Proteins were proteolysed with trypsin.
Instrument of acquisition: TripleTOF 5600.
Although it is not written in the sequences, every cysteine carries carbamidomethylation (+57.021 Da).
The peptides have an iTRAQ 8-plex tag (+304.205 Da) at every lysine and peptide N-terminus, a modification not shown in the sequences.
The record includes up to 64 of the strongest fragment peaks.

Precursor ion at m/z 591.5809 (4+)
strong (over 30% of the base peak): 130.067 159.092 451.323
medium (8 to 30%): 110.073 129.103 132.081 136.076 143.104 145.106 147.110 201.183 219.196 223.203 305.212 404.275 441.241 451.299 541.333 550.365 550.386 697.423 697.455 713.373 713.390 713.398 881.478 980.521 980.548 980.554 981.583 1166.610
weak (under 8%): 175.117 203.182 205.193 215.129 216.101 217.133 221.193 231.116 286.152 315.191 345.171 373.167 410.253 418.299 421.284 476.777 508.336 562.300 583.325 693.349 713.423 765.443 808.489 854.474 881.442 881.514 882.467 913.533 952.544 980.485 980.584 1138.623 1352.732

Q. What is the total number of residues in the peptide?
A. The peptide is 15 residues long.

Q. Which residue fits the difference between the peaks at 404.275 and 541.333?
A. Gap of 137.058 observed, consistent with residue mass 137.059 for histidine (H).

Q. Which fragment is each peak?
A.
110.073	immonium H
159.092	immonium W
305.212	whole tag
345.171	WW-CO internal
373.167	WW internal
404.275	b1
441.241	b6²⁺
451.323	y1
541.333	b2
550.386	y2
697.455	y3
713.390	b4
808.489	y4-NH3
881.478	b6
980.521	y14²⁺
980.548	b7
1166.610	b8

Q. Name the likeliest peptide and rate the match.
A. VHGDPAVWWVSQFVK
Estimated probability: 99%

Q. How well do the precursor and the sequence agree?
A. The calculated m/z comes out at 591.5835, for an error of -4.3 ppm.

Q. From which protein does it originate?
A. Alpha-(1,6)-fucosyltransferase (FUT8, A0ABI7Y934), residues 319 to 333.